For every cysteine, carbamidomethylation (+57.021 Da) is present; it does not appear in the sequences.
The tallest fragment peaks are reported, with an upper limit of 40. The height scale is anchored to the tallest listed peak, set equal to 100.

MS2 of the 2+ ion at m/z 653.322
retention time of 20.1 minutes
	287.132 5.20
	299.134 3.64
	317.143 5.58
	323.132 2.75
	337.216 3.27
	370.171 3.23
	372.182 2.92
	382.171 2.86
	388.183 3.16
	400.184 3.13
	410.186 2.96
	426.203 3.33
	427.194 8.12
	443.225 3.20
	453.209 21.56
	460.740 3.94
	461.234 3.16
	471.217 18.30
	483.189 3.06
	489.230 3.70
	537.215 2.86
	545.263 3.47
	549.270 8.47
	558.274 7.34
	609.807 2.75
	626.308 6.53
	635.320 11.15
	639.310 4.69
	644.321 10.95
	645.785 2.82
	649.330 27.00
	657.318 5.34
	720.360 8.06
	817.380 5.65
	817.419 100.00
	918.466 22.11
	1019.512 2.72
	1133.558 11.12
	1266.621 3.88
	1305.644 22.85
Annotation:
y_3 +YDR: 453.21
y_5 +PV: 649.33
y_6 +A: 720.36
y_7 +P: 817.42
y_8 +T: 918.47
y_9 +T: 1019.51
y_11 +GG: 1133.56
b_4: 287.13
b_5 +T: 388.18
b_6 +T: 489.23
b_8 +PA: 657.32
y_11-H2O++: 558.27
b_5-H2O: 370.17
b_6-H2O: 471.22
b_8-H2O: 639.31
a_6: 461.23
p-H2O++: 644.32
p: 1305.64
int TGGT: 317.14
Putative peptide: ATGGTTPAPVYDR
Probability correct: 99%
Other contenders: none
Calculated monoisotopic mass: 1304.6361 Da | Share of listed intensity explained: 76% | Backbone bonds with an ion: 7 of 12 | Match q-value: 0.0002 | Protein match: 6-phosphogluconolactonase (pgl, Q9A6N1) | Precursor neutral mass: 1304.629 Da | Stretches of unproven order: A1-T2, P9-V10, Y11-R13

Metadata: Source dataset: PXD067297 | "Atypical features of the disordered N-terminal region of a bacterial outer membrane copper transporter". Sample: Caulobacter vibrioides NA1000. Recorded for this sample: strain: NA1000; medium: PYE. The peptides come from proteins digested with trypsin. MS used: timsTOF Pro.